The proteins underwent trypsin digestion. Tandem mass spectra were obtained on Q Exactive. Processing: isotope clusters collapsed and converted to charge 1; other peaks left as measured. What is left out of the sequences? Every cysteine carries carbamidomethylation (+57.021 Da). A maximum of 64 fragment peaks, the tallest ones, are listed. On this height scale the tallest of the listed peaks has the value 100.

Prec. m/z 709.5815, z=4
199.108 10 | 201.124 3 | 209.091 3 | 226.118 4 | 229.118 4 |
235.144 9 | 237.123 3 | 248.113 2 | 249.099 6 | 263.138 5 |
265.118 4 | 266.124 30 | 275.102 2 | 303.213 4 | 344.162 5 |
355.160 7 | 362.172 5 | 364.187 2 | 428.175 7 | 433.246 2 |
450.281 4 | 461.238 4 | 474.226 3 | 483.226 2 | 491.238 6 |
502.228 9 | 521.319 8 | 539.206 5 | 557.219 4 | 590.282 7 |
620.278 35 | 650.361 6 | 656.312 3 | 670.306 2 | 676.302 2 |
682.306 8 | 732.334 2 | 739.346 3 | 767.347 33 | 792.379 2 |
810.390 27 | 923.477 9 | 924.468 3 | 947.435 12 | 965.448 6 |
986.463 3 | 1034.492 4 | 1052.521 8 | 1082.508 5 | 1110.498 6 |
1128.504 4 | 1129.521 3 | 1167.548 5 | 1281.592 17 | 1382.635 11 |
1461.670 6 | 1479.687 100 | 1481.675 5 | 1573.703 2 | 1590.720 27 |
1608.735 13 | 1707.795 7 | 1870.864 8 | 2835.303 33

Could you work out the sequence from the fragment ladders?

The precursor has m/z 709.5815 and charge 4+, which gives a neutral mass of 2834.297 Da.

y ions read from the C-terminal end; the starting point is water plus a proton (19.018):
y2 303.213: +284.195 = a gap (could be K + R, in either order)
y3 450.281: +147.068 = F
y4 521.319: +71.038 = A
y5 650.361: +129.042 = E
y6 810.390: +160.029 = C(+57.02)
y7 923.477: +113.087 = L/I
y8 1052.521: +129.044 = E
y9 1167.548: +115.027 = D
y10 1281.592: +114.044 = N
y11 1382.635: +101.043 = T
y12 1479.687: +97.052 = P
y13 1608.735: +129.048 = E
y14 1707.795: +99.060 = V
y15 1870.864: +163.069 = Y
Taking the last y ion from MH+ leaves 964.44 = residues not identified by this step

Reading from the N-terminal end, the b series starts at a proton (1.007):
b2 266.124: +265.117 = a gap (could be H + Q, in either order)
b4 491.238: +225.114 = a gap (could be P + Q, in either order)
b5 620.278: +129.040 = E
b6 767.347: +147.069 = F
b8 965.448: +198.101 = a gap (could be P + T, in either order)
b9 1128.504: +163.056 = Y

These steps get as far as [gap 265.117][gap 225.114]EF[gap 198.101]YVEPTNDELCEAF[gap 284.195], leaving the gaps open. Read L as L or I.

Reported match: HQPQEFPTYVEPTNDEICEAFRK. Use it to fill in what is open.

Gap 265.117 -> HQ (265.117)
Gap 225.114 -> PQ (225.111)
Gap 198.101 -> PT (198.100)
Gap 284.195 -> RK (284.196)
Peptide mass: 2834.297 Da (calculated).

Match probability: 99%
What each peak is:
1479.687,y12
620.278,b5
2835.303,prec
767.347,b6
266.124,b2
1590.720,y13-H2O
810.390,y6
1281.592,y10
1608.735,y13
947.435,b8-H2O
1382.635,y11
199.108,PT internal
502.228,PQEF internal
235.144,YV-CO internal
923.477,y7
1052.521,y8
521.319,y4
1870.864,y15
1707.795,y14
428.175,PTND internal
355.160,PQE internal
590.282,PTYVE internal
965.448,b8
650.361,y5
491.238,b4
1461.670,y12-H2O
249.099,b2-NH3
1110.498,b9-H2O
362.172,PTY internal
1167.548,y9
344.162,PTY-H2O internal
263.138,YV internal
557.219,PTNDE internal
265.118,TY internal
461.238,PTYV internal
229.118,VE internal
303.213,y2
450.281,y3
1128.504,b9
226.118,QP internal
201.124,VE-CO internal
739.346,y18³⁺
237.123,TY-CO internal
474.226,b8-H2O²⁺
986.463,y16²⁺
248.113,b2-H2O
670.306,b11-NH3²⁺
364.187,TYV internal
483.226,b8²⁺
792.379,y6-H2O